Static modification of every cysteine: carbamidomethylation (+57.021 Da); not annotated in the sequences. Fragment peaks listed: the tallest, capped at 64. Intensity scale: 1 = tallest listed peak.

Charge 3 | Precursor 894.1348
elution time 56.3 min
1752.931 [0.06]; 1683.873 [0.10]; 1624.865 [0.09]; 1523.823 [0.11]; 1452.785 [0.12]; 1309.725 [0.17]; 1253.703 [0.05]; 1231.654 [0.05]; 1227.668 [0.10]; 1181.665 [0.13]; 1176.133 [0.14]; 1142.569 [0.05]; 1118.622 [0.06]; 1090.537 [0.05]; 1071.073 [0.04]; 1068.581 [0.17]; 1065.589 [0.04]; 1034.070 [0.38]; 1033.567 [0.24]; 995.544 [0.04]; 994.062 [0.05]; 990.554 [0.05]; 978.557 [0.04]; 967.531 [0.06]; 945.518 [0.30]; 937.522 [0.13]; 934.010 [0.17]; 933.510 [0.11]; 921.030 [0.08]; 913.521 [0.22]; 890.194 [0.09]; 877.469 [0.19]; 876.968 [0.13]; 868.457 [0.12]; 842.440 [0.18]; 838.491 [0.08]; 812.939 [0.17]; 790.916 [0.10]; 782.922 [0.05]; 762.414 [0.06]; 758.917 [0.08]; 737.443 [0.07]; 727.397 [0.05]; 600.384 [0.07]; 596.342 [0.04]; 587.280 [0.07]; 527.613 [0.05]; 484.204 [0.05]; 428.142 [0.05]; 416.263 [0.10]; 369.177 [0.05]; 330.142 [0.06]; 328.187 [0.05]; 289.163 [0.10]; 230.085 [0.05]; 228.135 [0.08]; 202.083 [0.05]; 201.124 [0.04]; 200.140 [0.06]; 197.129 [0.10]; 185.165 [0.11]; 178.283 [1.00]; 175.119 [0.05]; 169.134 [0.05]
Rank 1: NSQDAISLIQTAEGALTETHAILQR
Confidence: firm
Chemical formula: C113H190N34O41 | Theoretical neutral mass: 2679.3828 Da | Precursor error: -0.1 ppm | Explained intensity: 18% | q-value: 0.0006 | Neutral mass: 2679.383 Da | Order not fixed by the main ion series: N1-S2, A5-E13, G14-A15, A21-I22, L23-Q24
Ions assigned:
1752.931 [0.06] none; 1683.873 [0.10] none; 1624.865 [0.09] none; 1523.823 [0.11] none; 1452.785 [0.12] none; 1309.725 [0.17] y12; 1253.703 [0.05] none; 1231.654 [0.05] y23-NH3++; 1227.668 [0.10] none; 1181.665 [0.13] y10; 1176.133 [0.14] y22++; 1142.569 [0.05] none; 1118.622 [0.06] y21++; 1090.537 [0.05] none; 1071.073 [0.04] none; 1068.581 [0.17] y9; 1065.589 [0.04] none; 1034.070 [0.38] none; 1033.567 [0.24] none; 995.544 [0.04] none; 994.062 [0.05] none; 990.554 [0.05] none; 978.557 [0.04] none; 967.531 [0.06] y8; 945.518 [0.30] none; 937.522 [0.13] none; 934.010 [0.17] none; 933.510 [0.11] none; 921.030 [0.08] none; 913.521 [0.22] none; 890.194 [0.09] none; 877.469 [0.19] none; 876.968 [0.13] none; 868.457 [0.12] none; 842.440 [0.18] none; 838.491 [0.08] y7; 812.939 [0.17] none; 790.916 [0.10] none; 782.922 [0.05] none; 762.414 [0.06] none; 758.917 [0.08] none; 737.443 [0.07] y6; 727.397 [0.05] none; 600.384 [0.07] y5; 596.342 [0.04] none; 587.280 [0.07] none; 527.613 [0.05] none; 484.204 [0.05] none; 428.142 [0.05] b4-NH3; 416.263 [0.10] y3; 369.177 [0.05] none; 330.142 [0.06] b3; 328.187 [0.05] none; 289.163 [0.10] none; 230.085 [0.05] none; 228.135 [0.08] none; 202.083 [0.05] b2; 201.124 [0.04] none; 200.140 [0.06] none; 197.129 [0.10] none; 185.165 [0.11] none; 178.283 [1.00] none; 175.119 [0.05] y1; 169.134 [0.05] none

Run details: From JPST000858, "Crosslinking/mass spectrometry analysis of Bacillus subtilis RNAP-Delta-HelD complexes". The sample: organism: Bacillus subtilis; material: purified RNA polymerase complex; genotype: RNAP from helD and rpoE (delta) deletion strain; treatment: delta and HelD added; extract: SEC-enriched crosslinked peptides; fraction: SEC fraction 5. Proteins were proteolysed with trypsin. Note that the instrument was Orbitrap Fusion Lumos.